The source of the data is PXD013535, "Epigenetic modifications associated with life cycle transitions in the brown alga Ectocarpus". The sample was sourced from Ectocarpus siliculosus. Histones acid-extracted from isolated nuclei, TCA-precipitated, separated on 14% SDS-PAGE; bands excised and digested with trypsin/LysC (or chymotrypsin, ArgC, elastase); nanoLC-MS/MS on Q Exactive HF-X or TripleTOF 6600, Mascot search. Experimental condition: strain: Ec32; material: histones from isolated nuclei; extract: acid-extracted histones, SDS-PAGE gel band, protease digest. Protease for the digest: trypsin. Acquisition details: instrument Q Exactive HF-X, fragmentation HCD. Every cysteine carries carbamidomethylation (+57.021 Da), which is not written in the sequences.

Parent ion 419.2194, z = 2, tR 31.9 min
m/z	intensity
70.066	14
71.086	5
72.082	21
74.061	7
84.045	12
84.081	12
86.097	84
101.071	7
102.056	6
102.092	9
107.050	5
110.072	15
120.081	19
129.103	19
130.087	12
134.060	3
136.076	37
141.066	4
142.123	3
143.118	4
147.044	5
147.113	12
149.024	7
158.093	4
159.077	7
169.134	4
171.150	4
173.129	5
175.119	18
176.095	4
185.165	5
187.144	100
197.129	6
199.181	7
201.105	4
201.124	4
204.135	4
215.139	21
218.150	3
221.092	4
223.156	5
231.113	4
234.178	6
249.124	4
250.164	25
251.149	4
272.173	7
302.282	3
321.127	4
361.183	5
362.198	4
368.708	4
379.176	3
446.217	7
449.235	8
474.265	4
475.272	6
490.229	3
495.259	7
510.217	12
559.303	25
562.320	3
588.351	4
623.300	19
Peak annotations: 74.06 a1 | 86.10 imm L/I | 158.09 y1-NH3 | 175.12 y1 | 187.14 a2 | 197.13 b2-H2O | 215.14 b2 | 379.18 y3 | 446.22 y4-CH4SO | 510.22 y4 | 559.30 y5-CH4SO | 623.30 y5
Hits: {"TIIMM(+15.99)GR": "90%", "TIIM(+15.99)MGR": "10%"}
Calculated mass: 836.4248 Da; Error: -0.7 ppm; Intensity explained: 44%; Bonds covered: 4 of 6; Species: Ectocarpus siliculosus; Residues whose order the peaks leave open: T1-I2, M5-G6